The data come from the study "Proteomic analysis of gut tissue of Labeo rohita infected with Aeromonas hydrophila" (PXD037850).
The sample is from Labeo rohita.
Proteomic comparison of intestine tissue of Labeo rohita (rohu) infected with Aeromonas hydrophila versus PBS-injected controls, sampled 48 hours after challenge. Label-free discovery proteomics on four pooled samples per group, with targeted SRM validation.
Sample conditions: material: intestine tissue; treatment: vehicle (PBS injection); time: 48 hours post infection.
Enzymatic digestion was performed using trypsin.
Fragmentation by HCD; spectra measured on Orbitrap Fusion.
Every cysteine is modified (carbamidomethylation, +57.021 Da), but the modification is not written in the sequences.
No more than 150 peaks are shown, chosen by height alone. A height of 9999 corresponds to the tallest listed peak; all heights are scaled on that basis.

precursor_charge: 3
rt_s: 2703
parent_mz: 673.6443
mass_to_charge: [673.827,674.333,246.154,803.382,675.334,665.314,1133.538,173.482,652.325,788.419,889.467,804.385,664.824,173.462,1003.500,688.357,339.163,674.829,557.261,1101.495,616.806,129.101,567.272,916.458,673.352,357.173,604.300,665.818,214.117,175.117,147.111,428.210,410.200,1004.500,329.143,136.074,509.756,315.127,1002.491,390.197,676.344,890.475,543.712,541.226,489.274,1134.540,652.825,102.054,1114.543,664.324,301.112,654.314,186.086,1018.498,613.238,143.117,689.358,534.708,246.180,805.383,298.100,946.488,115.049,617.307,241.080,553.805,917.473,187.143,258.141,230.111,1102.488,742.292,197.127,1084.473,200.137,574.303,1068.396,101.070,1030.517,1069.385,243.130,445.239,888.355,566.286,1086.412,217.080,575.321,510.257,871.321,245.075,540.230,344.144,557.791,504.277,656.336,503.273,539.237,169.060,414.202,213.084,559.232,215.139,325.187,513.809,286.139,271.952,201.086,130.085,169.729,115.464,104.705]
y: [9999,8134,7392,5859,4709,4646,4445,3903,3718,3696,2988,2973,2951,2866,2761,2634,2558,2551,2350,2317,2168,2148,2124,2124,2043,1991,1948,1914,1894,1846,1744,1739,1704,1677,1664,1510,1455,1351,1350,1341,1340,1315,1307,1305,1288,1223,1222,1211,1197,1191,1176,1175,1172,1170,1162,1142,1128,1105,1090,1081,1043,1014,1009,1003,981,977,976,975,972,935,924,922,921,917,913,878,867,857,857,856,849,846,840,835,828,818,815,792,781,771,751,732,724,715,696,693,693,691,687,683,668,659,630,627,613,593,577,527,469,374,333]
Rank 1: QEEKDEETNIDNALNEK, probability 99%
PTMs: none | Molecular formula: C81H131N23O37 | Error: +1.7 ppm | Matched intensity: 20% | Source protein: Monocarboxylate transporter 1 (H4Q32_007266, A0ABQ8MFH5) | Observed mass: 2017.911 Da | Order not shown by the fragments: Q1-E7, N12-A13, N15-E16
Peak identities:
y7+	803.382
y7+ iso1	804.385
y6+	688.357
y1-H2O+	129.101
y8+	916.458
y1+	147.111
y3+	390.197
b9-NH3++	543.712
imm. E	102.054
y10-NH3+	1114.543
b5-NH3+	613.238
y6+ iso1	689.358
y7+ iso2	805.383
b2-NH3+	241.080
y2-H2O+	258.141
a2+	230.111
b6-NH3+	742.292
a1+	101.070
y9+	1030.517
b7+	888.355
y10++	566.286
b9-NH3+	1086.412
b7-NH3+	871.321
y4+	503.273
y1-NH3+	130.085